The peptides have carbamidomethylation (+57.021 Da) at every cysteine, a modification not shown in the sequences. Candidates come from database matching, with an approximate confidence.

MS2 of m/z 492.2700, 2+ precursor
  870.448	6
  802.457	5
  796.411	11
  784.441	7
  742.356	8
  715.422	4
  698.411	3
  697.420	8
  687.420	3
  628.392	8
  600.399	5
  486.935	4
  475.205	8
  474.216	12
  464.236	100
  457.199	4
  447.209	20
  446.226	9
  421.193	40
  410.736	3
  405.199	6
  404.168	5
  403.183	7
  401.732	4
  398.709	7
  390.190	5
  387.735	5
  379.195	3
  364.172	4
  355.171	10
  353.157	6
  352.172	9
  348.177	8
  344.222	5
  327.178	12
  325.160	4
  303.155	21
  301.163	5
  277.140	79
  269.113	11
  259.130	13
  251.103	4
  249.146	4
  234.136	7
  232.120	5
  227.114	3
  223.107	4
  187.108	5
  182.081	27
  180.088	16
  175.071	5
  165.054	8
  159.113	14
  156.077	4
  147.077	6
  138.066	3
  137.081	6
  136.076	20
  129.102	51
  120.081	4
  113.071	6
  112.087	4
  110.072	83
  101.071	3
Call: IKRMVSSY
Probability correct: 0.90
Alternatives: none close
Modified residues: none; Bond coverage: 5 of 7; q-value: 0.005; Organism: Homo sapiens; Measured neutral mass: 982.525 Da
Assignments: [(182.081, "y1"), (136.076, "Y immonium"), (269.113, "y2"), (628.392, "b5"), (697.420, "b6-H2O"), (742.356, "y6"), (784.441, "b7-H2O"), (870.448, "y7"), (600.399, "a5"), (802.457, "b7"), (715.422, "b6"), (112.087, "R-NH3 immonium"), (401.732, "b7++"), (251.103, "y2-H2O"), (698.411, "b6-NH3")]

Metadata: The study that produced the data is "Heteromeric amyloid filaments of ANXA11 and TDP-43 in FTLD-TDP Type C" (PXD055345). The sample under study is from Homo sapiens. The sample: material: prefrontal cortex, sarkosyl-insoluble filament extract; clinical group: FTLD-TDP type C; extract: sarkosyl-insoluble, chymotrypsin digest; fraction: 4. enzyme=chymotrypsin. MS/MS on Q Exactive Plus, fragmentation by HCD.